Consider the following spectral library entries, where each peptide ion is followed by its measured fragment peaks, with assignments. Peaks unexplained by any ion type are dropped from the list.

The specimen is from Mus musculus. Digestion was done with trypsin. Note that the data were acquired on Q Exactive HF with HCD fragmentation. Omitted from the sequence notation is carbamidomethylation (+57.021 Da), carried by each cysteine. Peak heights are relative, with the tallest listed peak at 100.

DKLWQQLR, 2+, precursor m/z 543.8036
MZ 158.092 y 18 ann y(1)-NH3+
MZ 159.092 y 14 ann imm W
MZ 175.118 y 81 ann y(1)+
MZ 226.118 y 70 ann b(2)-H2O+
MZ 244.129 y 49 ann b(2)+
MZ 339.204 y 23 ann b(3)-H2O+
MZ 357.212 y 21 ann b(3)+
MZ 416.260 y 17 ann y(3)+
MZ 730.397 y 100 ann y(5)+
MZ 843.478 y 77 ann y(6)+
Conf.: 95%

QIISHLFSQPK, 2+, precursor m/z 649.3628
MZ 120.080 y 22 ann imm F
MZ 129.102 y 40 ann y(1)-H2O+
MZ 147.112 y 26 ann y(1)+
MZ 214.154 y 86 ann a(2)+
MZ 224.138 y 23 ann b(2)-H2O+
MZ 226.154 y 36 ann y(2)-H2O+
MZ 242.150 y 37 ann b(2)+
MZ 244.165 y 100 ann y(2)+
MZ 338.180 y 26 ann int(ISH)
MZ 459.254 y 16 ann y(4)+
MZ 562.297 y 16 ann b(5)-NH3+
MZ 606.323 y 29 ann y(5)+
MZ 640.854 y 22 ann precursor-NH3++
MZ 675.380 y 14 ann b(6)-NH3+
MZ 719.405 y 26 ann y(6)+
MZ 856.467 y 18 ann y(7)+
MZ 943.497 y 31 ann y(8)+
MZ 1056.582 y 30 ann y(9)+
Conf.: 99%